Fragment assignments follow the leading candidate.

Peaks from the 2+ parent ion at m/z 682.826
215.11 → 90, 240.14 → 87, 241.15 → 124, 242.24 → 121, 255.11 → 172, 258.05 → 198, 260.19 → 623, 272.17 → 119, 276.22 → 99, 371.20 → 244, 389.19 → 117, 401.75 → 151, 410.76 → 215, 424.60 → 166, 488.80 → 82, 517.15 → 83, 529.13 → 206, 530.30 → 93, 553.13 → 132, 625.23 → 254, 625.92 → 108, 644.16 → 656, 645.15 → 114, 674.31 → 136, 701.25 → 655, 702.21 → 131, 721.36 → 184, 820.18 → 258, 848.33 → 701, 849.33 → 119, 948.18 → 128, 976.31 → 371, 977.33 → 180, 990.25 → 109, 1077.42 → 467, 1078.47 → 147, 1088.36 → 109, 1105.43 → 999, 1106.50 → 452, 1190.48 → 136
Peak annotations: 260.19 is y2; 389.19 is y3; 517.15 is y4; 721.36 is y6; 625.23 is y11++; 272.17 is b2; 529.13 is b5; 644.16 is b6; 701.25 is b7; 848.33 is b8; 976.31 is b9; 488.80 is b9++; 1105.43 is b10; 371.20 is y3-H2O; 255.11 is b2-NH3; 1088.36 is b10-NH3; 1077.42 is a10; 1190.48 is a11; 530.30 is b5 iso1; 645.15 is b6 iso1; 702.21 is b7 iso1; 849.33 is b8 iso1; 977.33 is b9 iso1; 1106.50 is b10 iso1
Putative peptide: DRGAEDGFQEIK [high, 99%]
Modified residues: none
Calculated mass: 1363.6368 Da
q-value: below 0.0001
Protein's organism: Bacillus subtilis
Neutral mass: 1363.637 Da

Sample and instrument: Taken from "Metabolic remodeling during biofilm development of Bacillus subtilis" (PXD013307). Organism: Bacillus subtilis subsp. subtilis NCIB 3610 = ATCC 6051 = DSM 10. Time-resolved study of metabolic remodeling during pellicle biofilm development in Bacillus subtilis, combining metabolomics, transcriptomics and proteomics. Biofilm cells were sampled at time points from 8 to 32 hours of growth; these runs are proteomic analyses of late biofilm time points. Sample details: strain: NCIB 3610; material: pellicle biofilm cells; time: 28 h. Digestion enzyme: trypsin. Fragmentation = HCD. Fragment masses are of low resolution, good to about 0.5 m/z.